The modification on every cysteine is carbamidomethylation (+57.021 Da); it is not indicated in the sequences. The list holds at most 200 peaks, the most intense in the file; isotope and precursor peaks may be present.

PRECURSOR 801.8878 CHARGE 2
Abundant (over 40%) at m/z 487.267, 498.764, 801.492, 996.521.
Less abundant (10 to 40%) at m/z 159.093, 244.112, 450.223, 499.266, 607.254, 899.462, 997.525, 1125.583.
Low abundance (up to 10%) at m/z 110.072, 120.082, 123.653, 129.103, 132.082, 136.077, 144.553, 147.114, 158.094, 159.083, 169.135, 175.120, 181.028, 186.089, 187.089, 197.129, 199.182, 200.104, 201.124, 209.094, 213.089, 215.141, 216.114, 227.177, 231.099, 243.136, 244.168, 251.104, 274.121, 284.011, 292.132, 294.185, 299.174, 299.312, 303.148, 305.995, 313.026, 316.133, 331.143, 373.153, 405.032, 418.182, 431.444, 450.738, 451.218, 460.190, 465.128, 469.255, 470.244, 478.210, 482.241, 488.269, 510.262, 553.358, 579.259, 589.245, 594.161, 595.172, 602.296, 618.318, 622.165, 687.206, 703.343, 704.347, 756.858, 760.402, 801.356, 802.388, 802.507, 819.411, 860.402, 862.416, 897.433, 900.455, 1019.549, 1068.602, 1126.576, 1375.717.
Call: FSGWEPPVTDPQSR
Certainty: 99%
Modifications: none
Molecular formula: C72H103N19O23
Monoisotopic mass: 1601.7474 Da
Intensity explained: 65%
Backbone bonds with an ion: 8 of 13
Protein match: Epidermal growth factor receptor kinase substrate 8-like protein 1 (EPS8L1, Q8TE68)
Position in protein: 421-434
Residues the ladder does not order: F1-G3, P7-V8, P11-S13
Peak annotations: imm. F = 120.082; y1-NH3 = 158.094; imm. W = 159.093; PV-CO internal = 169.135; y1 = 175.120; PV internal = 197.129; VT internal = 201.124; DP internal = 213.089; GW-CO internal = 216.114; GW internal = 244.112; b3-H2O = 274.121; b3 = 292.132; PPV internal = 294.185; WE internal = 316.133; SGW internal = 331.143; GWE internal = 373.153; SGWE internal = 460.190; y4-H2O = 469.255; y4-NH3 = 470.244; b4 = 478.210; y4 = 487.267; y4 M+1 = 488.269; y9^2+ = 498.764; y9^2+ M+1 = 499.266; PPVTD internal = 510.262; a5 = 579.259; b5-H2O = 589.245; y5 = 602.296; b5 = 607.254; y6 = 703.343; y6 M+1 = 704.347; y8 = 899.462; y9 = 996.521; y9 M+1 = 997.525

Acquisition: Sample origin: Homo sapiens. Tandem mass spectra were obtained by HCD.